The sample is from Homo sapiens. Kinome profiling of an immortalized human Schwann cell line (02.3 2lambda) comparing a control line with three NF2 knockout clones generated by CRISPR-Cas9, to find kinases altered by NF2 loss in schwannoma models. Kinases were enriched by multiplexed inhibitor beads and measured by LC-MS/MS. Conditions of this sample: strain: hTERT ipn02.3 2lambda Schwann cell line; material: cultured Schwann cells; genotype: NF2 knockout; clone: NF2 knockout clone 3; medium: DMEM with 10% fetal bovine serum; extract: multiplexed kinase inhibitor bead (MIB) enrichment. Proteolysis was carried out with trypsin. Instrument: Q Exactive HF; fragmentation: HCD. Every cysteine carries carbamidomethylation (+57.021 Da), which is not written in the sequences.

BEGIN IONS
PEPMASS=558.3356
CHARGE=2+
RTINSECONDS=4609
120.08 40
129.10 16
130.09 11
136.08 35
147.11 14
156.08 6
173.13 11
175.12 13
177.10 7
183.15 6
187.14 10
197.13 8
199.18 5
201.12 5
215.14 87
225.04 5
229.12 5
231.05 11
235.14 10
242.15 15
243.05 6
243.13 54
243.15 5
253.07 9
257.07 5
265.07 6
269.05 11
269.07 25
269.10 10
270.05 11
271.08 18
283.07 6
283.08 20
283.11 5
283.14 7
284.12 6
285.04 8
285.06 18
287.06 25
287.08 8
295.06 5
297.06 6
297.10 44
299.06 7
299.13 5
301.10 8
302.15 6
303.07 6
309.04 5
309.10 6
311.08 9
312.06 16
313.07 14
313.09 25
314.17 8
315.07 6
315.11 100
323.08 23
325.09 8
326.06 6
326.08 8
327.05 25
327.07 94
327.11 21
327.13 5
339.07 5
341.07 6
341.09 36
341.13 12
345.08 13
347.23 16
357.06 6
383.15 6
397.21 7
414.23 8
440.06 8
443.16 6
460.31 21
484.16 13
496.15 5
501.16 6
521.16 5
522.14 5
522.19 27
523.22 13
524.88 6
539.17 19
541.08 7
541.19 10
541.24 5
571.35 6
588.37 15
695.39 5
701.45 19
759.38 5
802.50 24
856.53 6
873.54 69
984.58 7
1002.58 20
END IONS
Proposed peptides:
- LEATLQLSLK | high, 99%
Theoretical neutral mass: 1114.6598 Da | Bonds covered: 8 of 9 | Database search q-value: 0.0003 | From protein: Importin-5 (IPO5, O00410) | Position in protein: 255-264 | Neutral mass: 1114.657 Da
Annotated peaks:
| m/z | ion |
|---|---|
| 129.10 | y1-H2O |
| 130.09 | y1-NH3 |
| 147.11 | y1 |
| 215.14 | a2 |
| 243.13 | b2 |
| 314.17 | b3 |
| 347.23 | y3 |
| 397.21 | b4-H2O |
| 414.23 | internal-ATLQ |
| 460.31 | y4 |
| 571.35 | y5-NH3 |
| 588.37 | y5 |
| 701.45 | y6 |
| 802.50 | y7 |
| 873.54 | y8 |
| 984.58 | y9-H2O |
| 1002.58 | y9 |